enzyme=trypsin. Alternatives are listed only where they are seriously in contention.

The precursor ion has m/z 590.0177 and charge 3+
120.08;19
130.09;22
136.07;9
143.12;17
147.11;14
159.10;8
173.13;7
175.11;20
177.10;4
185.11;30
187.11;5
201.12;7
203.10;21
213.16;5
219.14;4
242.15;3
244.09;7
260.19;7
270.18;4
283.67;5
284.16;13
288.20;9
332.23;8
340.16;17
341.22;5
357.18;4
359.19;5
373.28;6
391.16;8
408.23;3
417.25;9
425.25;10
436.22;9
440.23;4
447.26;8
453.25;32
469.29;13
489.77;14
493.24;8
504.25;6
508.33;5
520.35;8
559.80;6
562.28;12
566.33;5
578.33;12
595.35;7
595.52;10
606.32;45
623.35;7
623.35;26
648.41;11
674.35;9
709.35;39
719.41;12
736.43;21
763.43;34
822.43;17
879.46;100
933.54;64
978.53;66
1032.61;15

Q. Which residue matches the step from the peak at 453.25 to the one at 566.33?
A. Observed 113.08, residue mass 113.08, matched to leucine or isoleucine (L/I).

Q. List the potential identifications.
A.
1) PAGNIIGLVGIDQFLLK - 99%

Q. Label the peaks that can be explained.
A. 260.19 is y2, 373.28 is y3, 520.35 is y4, 648.41 is y5, 763.43 is y6, 933.54 is y8, 1032.61 is y9, 340.16 is b4, 453.25 is b5, 566.33 is b6, 623.35 is b7, 736.43 is b8, 130.09 is y1-NH3, 436.22 is b5-NH3, 606.32 is b7-NH3, 719.41 is b8-NH3, 595.35 is a7, 270.18 is internal GLV, 341.22 is internal NII, 391.16 is internal DQF, 504.25 is internal IDQF, 120.08 is Imm-F

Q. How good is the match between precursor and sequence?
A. The error is +1.0 ppm relative to the theoretical m/z of 590.0171.

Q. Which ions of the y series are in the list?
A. y2, y3, y4, y5, y6, y8 and y9.